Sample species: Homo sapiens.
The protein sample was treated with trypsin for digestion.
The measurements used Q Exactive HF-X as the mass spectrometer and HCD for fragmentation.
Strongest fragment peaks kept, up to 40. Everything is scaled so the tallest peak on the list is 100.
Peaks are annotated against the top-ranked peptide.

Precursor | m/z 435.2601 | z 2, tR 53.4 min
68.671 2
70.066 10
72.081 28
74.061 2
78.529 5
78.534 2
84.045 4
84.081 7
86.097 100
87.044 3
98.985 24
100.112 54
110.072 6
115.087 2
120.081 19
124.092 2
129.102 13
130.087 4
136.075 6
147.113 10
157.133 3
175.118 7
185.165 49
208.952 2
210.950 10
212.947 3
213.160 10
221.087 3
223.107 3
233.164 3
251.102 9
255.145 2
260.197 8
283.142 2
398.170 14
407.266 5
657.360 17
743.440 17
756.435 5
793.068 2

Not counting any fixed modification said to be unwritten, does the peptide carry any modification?
No reportable modification.

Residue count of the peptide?
A total of 7 residues.

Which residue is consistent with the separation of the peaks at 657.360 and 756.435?
A gap of 99.075 fits valine (V), residue mass 99.068.

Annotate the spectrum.
72.081: imm V
84.081: imm K-NH3
86.097: imm L/I
120.081: imm F
129.102: y1-H2O
130.087: y1-NH3
136.075: imm Y
147.113: y1
185.165: a2
213.160: b2
223.107: SY-CO internal
251.102: SY internal
260.197: y2
398.170: SYF internal
407.266: y3
657.360: y5
756.435: y6

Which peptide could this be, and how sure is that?
LVSYFIK
Conf.: 0.98